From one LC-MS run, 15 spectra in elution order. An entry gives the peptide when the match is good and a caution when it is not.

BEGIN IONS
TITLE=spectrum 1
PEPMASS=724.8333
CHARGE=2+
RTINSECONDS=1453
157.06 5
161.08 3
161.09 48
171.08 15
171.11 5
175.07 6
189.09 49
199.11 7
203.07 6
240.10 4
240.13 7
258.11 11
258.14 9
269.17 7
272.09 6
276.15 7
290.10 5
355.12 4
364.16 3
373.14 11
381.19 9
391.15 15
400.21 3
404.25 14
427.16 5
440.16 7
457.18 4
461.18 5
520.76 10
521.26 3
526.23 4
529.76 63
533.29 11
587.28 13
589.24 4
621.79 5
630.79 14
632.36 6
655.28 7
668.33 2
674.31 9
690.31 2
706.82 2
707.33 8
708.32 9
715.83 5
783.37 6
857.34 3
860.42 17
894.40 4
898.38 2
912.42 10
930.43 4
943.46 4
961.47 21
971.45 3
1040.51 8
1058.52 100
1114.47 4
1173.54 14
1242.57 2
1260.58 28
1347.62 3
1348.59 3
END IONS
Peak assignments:
276.15  y(2)
404.25  y(3)
533.29  y(4)
632.36  y(5)
860.42  y(6)
961.47  y(7)
1058.52  y(8)
529.76  y(8)^2+
1173.54  y(9)
587.28  y(9)^2+
1260.58  y(10)
630.79  y(10)^2+
1347.62  y(11)
674.31  y(11)^2+
189.09  b(2)
391.15  b(4)
589.24  b(6)
258.14  y(2)-H2O
943.46  y(7)-H2O
1040.51  y(8)-H2O
520.76  y(8)-H2O^2+
521.26  y(8)-NH3^2+
1242.57  y(10)-H2O
621.79  y(10)-H2O^2+
171.08  b(2)-H2O
258.11  b(3)-H2O
373.14  b(4)-H2O
161.09  a(2)
715.83  precursor-H2O^2+
157.06  int. SS-H2O
171.11  int. PT-CO
175.07  int. SS
199.11  int. PT
203.07  int. SD
272.09  int. SSD-H2O
290.10  int. SSD
457.18  int. C[+125.0477]VE
655.28  int. PTC[+125.0477]VE
783.37  int. PTC[+125.0477]VEK
Proposed peptide: TSSDPTC[+125.0477]VEKEK, 0.90

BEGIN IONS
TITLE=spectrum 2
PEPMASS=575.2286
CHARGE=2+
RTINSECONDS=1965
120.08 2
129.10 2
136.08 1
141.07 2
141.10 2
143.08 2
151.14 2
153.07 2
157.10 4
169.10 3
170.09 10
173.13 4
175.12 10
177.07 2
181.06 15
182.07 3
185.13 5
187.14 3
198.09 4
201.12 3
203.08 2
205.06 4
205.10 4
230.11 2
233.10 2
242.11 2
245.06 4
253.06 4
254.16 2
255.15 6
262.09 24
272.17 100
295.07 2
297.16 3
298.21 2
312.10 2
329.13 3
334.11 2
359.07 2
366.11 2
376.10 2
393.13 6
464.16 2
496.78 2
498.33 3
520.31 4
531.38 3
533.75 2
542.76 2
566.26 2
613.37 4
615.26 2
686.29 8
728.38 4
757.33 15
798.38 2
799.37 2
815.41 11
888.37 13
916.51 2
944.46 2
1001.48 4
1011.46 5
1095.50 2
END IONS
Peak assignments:
175.12  y(1)
272.17  y(2)
615.26  y(4)
686.29  y(5)
757.33  y(6)
888.37  y(7)
262.09  b(2)
393.13  b(3)
464.16  b(4)
254.16  y(2)-H2O
255.15  y(2)-NH3
198.09  b(2)-CH4SO
245.06  b(2)-NH3
329.13  b(3)-CH4SO
376.10  b(3)-NH3
143.08  int. AA
203.08  int. MA
Proposed peptide: NM[+15.9949]MAAC[+125.0477]DPR, 0.90

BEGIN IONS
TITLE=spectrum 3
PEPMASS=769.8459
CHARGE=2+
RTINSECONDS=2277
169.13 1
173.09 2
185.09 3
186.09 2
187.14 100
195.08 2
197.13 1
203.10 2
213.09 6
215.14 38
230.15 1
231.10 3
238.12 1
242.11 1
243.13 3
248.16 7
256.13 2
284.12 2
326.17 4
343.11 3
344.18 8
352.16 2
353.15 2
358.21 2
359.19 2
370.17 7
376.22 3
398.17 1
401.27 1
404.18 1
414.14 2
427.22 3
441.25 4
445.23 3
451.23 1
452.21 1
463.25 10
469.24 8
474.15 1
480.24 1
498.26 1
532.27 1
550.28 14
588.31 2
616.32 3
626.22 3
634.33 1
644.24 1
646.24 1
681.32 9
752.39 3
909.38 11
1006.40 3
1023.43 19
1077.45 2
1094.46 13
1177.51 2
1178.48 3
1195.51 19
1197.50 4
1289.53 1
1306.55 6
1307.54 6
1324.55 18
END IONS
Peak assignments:
248.16  y(2)
376.22  y(3)
463.25  y(4)
550.28  y(5)
681.32  y(6)
909.38  y(7)
1023.43  y(8)
1094.46  y(9)
1195.51  y(10)
1324.55  y(11)
215.14  b(2)
344.18  b(3)
445.23  b(4)
230.15  y(2)-H2O
358.21  y(3)-H2O
359.19  y(3)-NH3
532.27  y(5)-H2O
1006.40  y(8)-NH3
1178.48  y(10)-NH3
1306.55  y(11)-H2O
197.13  b(2)-H2O
326.17  b(3)-H2O
427.22  b(4)-H2O
498.26  b(5)-H2O
187.14  a(2)
173.09  int. TA
186.09  int. AN
203.10  int. ET-CO
213.09  int. ET-H2O
231.10  int. ET
243.13  int. LE
343.11  int. NC[+125.0477]
404.18  int. SSQT
414.14  int. ANC[+125.0477]
474.15  int. NC[+125.0477]M
1307.54  y(11)-H2O isotope
Proposed peptide: TLETANC[+125.0477]MSSQTK, 0.90

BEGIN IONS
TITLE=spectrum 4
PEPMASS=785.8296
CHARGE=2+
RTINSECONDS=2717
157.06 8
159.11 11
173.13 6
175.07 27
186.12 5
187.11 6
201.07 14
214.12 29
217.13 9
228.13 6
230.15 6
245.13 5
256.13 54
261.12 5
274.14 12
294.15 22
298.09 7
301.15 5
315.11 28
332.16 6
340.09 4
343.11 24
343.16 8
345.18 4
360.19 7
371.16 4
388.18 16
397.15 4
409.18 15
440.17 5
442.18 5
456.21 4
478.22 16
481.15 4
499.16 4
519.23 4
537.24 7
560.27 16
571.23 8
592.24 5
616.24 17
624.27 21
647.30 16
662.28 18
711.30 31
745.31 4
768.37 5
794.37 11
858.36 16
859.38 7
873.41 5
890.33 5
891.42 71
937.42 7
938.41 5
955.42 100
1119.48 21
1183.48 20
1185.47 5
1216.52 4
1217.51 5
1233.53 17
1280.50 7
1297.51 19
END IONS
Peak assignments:
294.15  y(2)
409.18  y(3)
537.24  y(4)
624.27  y(5)
711.30  y(6)
858.36  y(7)
955.42  y(8)
478.22  y(8)^2+
1183.48  y(9)
592.24  y(9)^2+
1297.51  y(10)
175.07  b(2)
274.14  b(3)
388.18  b(4)
616.24  b(5)
230.15  y(2)-CH4SO
345.18  y(3)-CH4SO
519.23  y(4)-H2O
560.27  y(5)-CH4SO
647.30  y(6)-CH4SO
794.37  y(7)-CH4SO
891.42  y(8)-CH4SO
937.42  y(8)-H2O
938.41  y(8)-NH3
1119.48  y(9)-CH4SO
1233.53  y(10)-CH4SO
1280.50  y(10)-NH3
157.06  b(2)-H2O
256.13  b(3)-H2O
371.16  b(4)-NH3
360.19  a(4)
159.11  int. SV-CO
186.12  int. VN-CO
187.11  int. SV
214.12  int. VN
217.13  int. PF-CO
245.13  int. PF
301.15  int. SVN
315.11  int. NC[+125.0477]-CO
332.16  int. PFS
343.11  int. NC[+125.0477]
442.18  int. VNC[+125.0477]
662.28  int. PFSSQD
Proposed peptide: SSVNC[+125.0477]PFSSQDM[+15.9949]K, 0.90

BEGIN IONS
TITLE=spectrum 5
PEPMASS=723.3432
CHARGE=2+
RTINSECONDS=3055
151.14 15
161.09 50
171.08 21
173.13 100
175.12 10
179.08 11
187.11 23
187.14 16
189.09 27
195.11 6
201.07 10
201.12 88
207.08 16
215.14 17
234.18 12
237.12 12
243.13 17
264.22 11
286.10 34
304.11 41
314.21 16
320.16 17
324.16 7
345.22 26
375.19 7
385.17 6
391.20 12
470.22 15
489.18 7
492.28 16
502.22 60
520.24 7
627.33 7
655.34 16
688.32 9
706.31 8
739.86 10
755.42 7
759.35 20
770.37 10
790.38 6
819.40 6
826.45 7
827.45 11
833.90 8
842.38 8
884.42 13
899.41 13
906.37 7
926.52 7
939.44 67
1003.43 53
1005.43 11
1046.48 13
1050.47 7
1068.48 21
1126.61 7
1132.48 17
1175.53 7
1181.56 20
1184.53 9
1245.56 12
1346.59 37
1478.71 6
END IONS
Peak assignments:
175.12  y(1)
345.22  y(3)
688.32  y(5)
759.35  y(6)
1003.43  y(8)
502.22  y(8)^2+
1132.48  y(9)
1245.56  y(10)
201.12  b(2)
314.21  b(3)
842.38  y(7)-CH4SO
939.44  y(8)-CH4SO
470.22  y(8)-CH4SO^2+
1068.48  y(9)-CH4SO
1181.56  y(10)-CH4SO
173.13  a(2)
Proposed peptide: TVIEPM[+15.9949]AC[+125.0477]DGLR, 0.90

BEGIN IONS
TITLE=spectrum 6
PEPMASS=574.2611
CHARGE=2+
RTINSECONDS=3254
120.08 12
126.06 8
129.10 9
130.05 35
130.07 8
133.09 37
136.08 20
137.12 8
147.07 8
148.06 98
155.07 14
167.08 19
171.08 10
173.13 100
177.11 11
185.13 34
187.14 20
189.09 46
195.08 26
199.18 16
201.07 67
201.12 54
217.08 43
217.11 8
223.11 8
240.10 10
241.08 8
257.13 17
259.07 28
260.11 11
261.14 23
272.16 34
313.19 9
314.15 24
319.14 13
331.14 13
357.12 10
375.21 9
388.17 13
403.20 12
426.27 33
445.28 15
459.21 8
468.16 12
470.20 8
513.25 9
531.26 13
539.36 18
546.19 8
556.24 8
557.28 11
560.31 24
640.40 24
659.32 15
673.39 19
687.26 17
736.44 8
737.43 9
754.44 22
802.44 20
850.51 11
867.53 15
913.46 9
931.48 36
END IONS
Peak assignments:
148.06  y(1)
261.14  y(2)
201.12  b(2)
272.16  b(3)
403.20  b(4)
531.26  b(5)
659.32  b(6)
130.05  y(1)-H2O
513.25  b(5)-H2O
173.13  a(2)
375.21  a(4)
331.14  int. AMQ
388.17  int. MQQ
459.21  int. AMQQ
470.20  int. QC[+125.0477]I
Proposed peptide: TVAMQQC[+125.0477]IE, 0.90

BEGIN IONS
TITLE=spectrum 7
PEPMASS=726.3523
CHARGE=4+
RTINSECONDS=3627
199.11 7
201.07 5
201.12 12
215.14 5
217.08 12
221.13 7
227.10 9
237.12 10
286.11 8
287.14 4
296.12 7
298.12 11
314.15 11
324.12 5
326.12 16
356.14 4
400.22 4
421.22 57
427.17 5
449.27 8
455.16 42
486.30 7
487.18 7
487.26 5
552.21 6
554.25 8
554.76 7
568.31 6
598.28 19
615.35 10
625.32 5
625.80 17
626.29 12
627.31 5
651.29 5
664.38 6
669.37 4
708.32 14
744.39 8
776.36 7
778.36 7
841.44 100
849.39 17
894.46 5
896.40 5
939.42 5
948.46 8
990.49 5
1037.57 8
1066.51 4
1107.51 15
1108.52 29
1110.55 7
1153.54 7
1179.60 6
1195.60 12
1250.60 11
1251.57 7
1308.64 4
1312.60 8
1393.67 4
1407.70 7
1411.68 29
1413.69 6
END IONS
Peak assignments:
486.30  y(3)
615.35  y(4)
744.39  y(5)
841.44  y(6)
421.22  y(6)^2+
1037.57  y(8)
217.08  b(2)
1312.60  b(12)
1411.68  b(13)
286.11  b(3)-H2O
1393.67  b(13)-H2O
356.14  int. PEE
455.16  int. PC[+125.0477]E
552.21  int. PC[+125.0477]EP
598.28  int. PEEK[+114.0429]
Proposed peptide: DTSSEEVNLSHIVPC[+125.0477]EPVPEEK[+114.0429]PK, 0.80 / DTSSEEVNLSHIVPC[+125.0477]EPVPEEKPK[+114.0429], 0.10
Positional isomers that this scan does not fully resolve.

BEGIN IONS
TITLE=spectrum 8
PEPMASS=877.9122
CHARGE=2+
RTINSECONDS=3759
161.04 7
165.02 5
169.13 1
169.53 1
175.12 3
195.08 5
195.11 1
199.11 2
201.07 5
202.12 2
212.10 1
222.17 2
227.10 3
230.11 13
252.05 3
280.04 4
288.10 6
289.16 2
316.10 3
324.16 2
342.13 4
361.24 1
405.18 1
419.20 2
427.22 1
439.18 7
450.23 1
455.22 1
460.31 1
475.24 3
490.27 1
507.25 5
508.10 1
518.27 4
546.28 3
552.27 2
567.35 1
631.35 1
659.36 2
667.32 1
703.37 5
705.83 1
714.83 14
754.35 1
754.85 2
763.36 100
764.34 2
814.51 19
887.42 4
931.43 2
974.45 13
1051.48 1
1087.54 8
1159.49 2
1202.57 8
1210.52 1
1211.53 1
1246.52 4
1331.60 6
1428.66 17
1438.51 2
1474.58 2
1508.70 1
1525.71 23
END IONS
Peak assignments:
175.12  y(1)
289.16  y(2)
475.24  y(3)
546.28  y(4)
659.36  y(5)
887.42  y(6)
974.45  y(7)
1087.54  y(8)
1202.57  y(9)
1331.60  y(10)
1428.66  y(11)
714.83  y(11)^2+
1525.71  y(12)
763.36  y(12)^2+
230.11  b(2)
705.83  y(11)-H2O^2+
754.35  y(12)-H2O^2+
754.85  y(12)-NH3^2+
212.10  b(2)-H2O
764.34  b(7)-NH3
202.12  a(2)
195.11  int. PP
199.11  int. PE-CO
227.10  int. PE
288.10  int. SC[+125.0477]-CO
316.10  int. SC[+125.0477]
324.16  int. PPE
342.13  int. PED
439.18  int. PPED
455.22  int. PEDI
552.27  int. PPEDI
Proposed peptide: TQPPEDISC[+125.0477]IAWNR, 0.90

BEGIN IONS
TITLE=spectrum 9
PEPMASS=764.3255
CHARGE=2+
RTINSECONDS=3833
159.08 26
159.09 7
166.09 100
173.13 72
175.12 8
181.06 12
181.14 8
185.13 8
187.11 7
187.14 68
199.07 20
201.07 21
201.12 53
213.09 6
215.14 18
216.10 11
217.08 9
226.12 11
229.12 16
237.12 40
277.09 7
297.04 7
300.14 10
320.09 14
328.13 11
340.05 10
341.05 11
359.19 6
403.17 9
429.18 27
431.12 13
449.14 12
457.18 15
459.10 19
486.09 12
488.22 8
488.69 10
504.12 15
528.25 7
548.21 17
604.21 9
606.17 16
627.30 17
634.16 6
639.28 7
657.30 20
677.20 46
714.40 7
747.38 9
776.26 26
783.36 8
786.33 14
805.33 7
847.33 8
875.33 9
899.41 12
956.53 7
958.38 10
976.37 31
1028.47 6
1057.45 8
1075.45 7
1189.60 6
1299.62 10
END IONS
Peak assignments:
166.09  y(1)
237.12  y(2)
201.12  b(2)
429.18  b(3)
528.25  b(4)
976.37  b(8)
1075.45  b(9)
639.28  b(5)-H2O
173.13  a(2)
320.09  int. M[+15.9949]GD
449.14  int. EM[+15.9949]GD
457.18  int. C[+125.0477]VE
604.21  int. C[+125.0477]VEM[+15.9949]
Proposed peptide: TVC[+125.0477]VEM[+15.9949]GDVESAF, 0.90

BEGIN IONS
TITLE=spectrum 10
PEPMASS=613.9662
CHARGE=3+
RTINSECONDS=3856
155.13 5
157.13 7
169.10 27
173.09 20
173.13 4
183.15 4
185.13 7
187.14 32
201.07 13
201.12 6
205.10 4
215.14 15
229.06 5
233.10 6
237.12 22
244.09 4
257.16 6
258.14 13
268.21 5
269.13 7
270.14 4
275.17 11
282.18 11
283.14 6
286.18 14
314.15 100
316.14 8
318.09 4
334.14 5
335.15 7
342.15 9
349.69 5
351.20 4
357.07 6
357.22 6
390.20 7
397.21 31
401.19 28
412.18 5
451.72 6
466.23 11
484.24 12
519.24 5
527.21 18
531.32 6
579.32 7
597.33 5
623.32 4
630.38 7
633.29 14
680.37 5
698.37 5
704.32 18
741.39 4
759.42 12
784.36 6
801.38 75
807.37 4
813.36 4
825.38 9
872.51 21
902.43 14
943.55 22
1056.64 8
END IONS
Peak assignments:
275.17  y(2)
390.20  y(3)
519.24  y(4)
633.29  y(5)
704.32  y(6)
801.38  y(7)
401.19  y(7)^2+
902.43  y(8)
451.72  y(8)^2+
342.15  b(2)
623.32  b(5)
825.38  b(7)
257.16  y(2)-H2O
258.14  y(2)-NH3
784.36  y(7)-NH3
807.37  b(7)-H2O
201.07  a(1)
314.15  a(2)
157.13  int. AL-CO
169.10  int. PA
173.13  int. SL-CO
185.13  int. AL
187.14  int. LT-CO
201.12  int. SL
215.14  int. LT
244.09  int. NE
282.18  int. IPA
283.14  int. PAN
397.21  int. PALD
412.18  int. PANE
484.24  int. PALDS
527.21  int. PANED
597.33  int. PALDSL
Proposed peptide: C[+125.0477]IPALDSLTPANEDQK, 0.90

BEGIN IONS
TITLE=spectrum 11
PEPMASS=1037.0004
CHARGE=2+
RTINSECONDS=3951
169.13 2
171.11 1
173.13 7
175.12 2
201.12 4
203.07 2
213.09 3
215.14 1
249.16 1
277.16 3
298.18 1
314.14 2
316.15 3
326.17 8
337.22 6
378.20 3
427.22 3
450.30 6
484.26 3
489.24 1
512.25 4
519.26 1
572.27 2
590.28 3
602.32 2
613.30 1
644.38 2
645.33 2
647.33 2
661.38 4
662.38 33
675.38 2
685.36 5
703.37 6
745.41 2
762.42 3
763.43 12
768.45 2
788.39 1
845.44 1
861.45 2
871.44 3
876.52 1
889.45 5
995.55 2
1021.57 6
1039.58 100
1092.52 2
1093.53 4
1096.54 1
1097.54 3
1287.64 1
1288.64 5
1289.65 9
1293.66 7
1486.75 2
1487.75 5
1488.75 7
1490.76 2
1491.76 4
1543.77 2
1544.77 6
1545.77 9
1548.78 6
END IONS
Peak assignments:
175.12  y(1)
762.42  y(6)
1287.64  y(10)
201.12  b(2)
316.15  b(3)
173.13  a(2)
Proposed peptide: TVDSQGPTPVC[+125.0477]TPTFLER, 0.90

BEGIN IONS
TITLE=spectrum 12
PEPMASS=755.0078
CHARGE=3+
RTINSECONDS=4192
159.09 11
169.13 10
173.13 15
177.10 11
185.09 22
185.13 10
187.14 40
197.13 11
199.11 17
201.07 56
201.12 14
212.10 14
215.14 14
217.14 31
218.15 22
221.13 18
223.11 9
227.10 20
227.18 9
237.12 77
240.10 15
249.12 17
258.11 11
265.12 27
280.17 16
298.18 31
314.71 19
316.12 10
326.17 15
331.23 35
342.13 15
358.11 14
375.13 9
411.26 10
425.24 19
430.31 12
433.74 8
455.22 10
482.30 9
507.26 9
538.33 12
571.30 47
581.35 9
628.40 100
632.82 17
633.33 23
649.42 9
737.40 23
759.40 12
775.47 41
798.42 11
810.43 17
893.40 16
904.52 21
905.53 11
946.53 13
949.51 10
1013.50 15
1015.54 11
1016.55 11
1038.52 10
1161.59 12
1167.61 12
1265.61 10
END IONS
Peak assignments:
218.15  y(2)
331.23  y(3)
628.40  y(6)
314.71  y(6)^2+
775.47  y(7)
904.52  y(8)
265.12  b(2)
201.12  y(2)-NH3
1015.54  y(9)-NH3
237.12  a(2)
280.17  int. PSI-H2O
298.18  int. PSI
411.26  int. PSIL
482.30  int. PSILA
1016.55  y(9)-NH3 isotope
Proposed peptide: TYYNNSMC[+125.0477]EQEFPSILAK, 0.90

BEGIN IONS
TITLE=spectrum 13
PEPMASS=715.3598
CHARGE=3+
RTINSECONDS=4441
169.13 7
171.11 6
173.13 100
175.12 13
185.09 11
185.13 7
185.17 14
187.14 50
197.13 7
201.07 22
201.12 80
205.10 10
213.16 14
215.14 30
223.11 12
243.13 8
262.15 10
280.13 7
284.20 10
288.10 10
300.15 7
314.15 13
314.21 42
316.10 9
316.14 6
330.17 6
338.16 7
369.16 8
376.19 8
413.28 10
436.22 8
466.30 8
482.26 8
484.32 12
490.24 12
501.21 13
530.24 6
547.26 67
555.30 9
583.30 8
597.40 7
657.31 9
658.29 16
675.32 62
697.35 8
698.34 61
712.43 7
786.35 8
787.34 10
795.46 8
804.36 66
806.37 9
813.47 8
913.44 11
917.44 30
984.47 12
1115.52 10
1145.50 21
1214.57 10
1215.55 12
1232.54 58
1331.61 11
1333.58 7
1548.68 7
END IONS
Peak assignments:
175.12  y(1)
262.15  y(2)
376.19  y(3)
490.24  y(4)
547.26  y(5)
675.32  y(6)
338.16  y(6)^2+
804.36  y(7)
917.44  y(8)
1145.50  y(9)
1232.54  y(10)
1331.61  y(11)
201.12  b(2)
314.21  b(3)
413.28  b(4)
484.32  b(5)
597.40  b(6)
712.43  b(7)
813.47  b(8)
530.24  y(5)-NH3
657.31  y(6)-H2O
658.29  y(6)-NH3
786.35  y(7)-H2O
787.34  y(7)-NH3
466.30  b(5)-H2O
795.46  b(8)-H2O
173.13  a(2)
171.11  int. VA
185.13  int. AL
185.17  int. VL-CO
213.16  int. VL
215.14  int. LE-CO
243.13  int. LE
284.20  int. LVA
288.10  int. SC[+125.0477]-CO
300.15  int. ALD
316.10  int. SC[+125.0477]
330.17  int. LDT
Proposed peptide: TVLVALDTVSC[+125.0477]LEQGNNSR, 0.90

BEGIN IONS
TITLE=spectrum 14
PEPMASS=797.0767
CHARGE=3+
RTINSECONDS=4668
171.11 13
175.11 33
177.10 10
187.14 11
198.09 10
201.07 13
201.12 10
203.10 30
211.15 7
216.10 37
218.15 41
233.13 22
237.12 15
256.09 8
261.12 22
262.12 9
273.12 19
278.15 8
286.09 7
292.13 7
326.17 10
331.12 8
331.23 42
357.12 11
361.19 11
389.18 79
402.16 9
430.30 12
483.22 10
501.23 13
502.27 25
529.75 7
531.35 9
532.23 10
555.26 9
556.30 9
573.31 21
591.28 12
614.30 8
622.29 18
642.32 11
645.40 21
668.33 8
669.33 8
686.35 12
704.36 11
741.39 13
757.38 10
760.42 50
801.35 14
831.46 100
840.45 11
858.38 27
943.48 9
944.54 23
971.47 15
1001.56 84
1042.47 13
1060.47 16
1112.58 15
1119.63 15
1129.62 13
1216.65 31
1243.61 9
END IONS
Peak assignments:
218.15  y(2)
331.23  y(3)
430.30  y(4)
531.35  y(5)
645.40  y(6)
760.42  y(7)
831.46  y(8)
944.54  y(9)
1001.56  y(10)
1129.62  y(11)
1216.65  y(12)
203.10  b(2)
591.28  b(5)
704.36  b(6)
1060.47  b(9)
201.12  y(2)-NH3
556.30  y(11)-H2O^2+
686.35  b(6)-H2O
757.38  b(7)-H2O
1042.47  b(9)-H2O
175.11  a(2)
171.11  int. GI
198.09  int. SQ-H2O
216.10  int. SQ
233.13  int. PY-CO
261.12  int. PY
273.12  int. SQG
286.09  int. C[+125.0477]G
292.13  int. YQ
331.12  int. DNT
357.12  int. AC[+125.0477]G
389.18  int. PYQ
402.16  int. ADNT
502.27  int. PYQI
573.31  int. PYQIA
Proposed peptide: TTPYQIAC[+125.0477]GISQGLADNTVIAK, 0.90

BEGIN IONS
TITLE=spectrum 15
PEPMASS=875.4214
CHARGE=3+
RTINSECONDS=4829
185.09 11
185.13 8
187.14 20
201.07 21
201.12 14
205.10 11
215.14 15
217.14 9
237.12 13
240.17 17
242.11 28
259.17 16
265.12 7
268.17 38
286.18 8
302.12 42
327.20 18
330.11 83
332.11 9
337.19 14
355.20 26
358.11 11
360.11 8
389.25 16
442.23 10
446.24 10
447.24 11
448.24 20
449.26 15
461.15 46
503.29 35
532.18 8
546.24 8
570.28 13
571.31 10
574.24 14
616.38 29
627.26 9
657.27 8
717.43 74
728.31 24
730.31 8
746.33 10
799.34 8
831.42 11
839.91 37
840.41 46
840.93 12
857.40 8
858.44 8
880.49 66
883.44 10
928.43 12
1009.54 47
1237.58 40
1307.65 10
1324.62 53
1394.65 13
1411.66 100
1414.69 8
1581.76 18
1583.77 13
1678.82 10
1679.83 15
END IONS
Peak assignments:
389.25  y(3)
503.29  y(4)
616.38  y(5)
717.43  y(6)
880.49  y(7)
1009.54  y(8)
1237.58  y(9)
1324.62  y(10)
1411.66  y(11)
1581.76  y(13)
1678.82  y(14)
839.91  y(14)^2+
330.11  b(2)
461.15  b(3)
574.24  b(4)
627.26  b(5)-H2O
728.31  b(6)-H2O
928.43  b(8)-H2O
302.12  a(2)
185.09  int. SP
185.13  int. IA
187.14  int. TI-CO
201.12  int. IS
215.14  int. TI
237.12  int. YT-CO
242.11  int. SPG
265.12  int. YT
268.17  int. PGI
286.18  int. IAT
332.11  int. C[+125.0477]M-CO
355.20  int. ISPG
358.11  int. C[+125.0477]E
360.11  int. C[+125.0477]M
442.23  int. PGISS
840.41  y(14)^2+ isotope
1679.83  y(14) isotope
Proposed peptide: TC[+125.0477]MIATISPGISSC[+125.0477]EYTLNTLR, 0.90

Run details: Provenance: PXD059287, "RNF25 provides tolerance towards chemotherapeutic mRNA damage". Sample source (organism): Homo sapiens. Experimental condition: strain: HAP1; material: cells; dose: 5 µM; time: 4 hours; extract: diGly (ubiquitin remnant) peptide enrichment. Protease for the digest: trypsin. The mass spectrometer used was Q Exactive Plus, with HCD as the fragmentation method.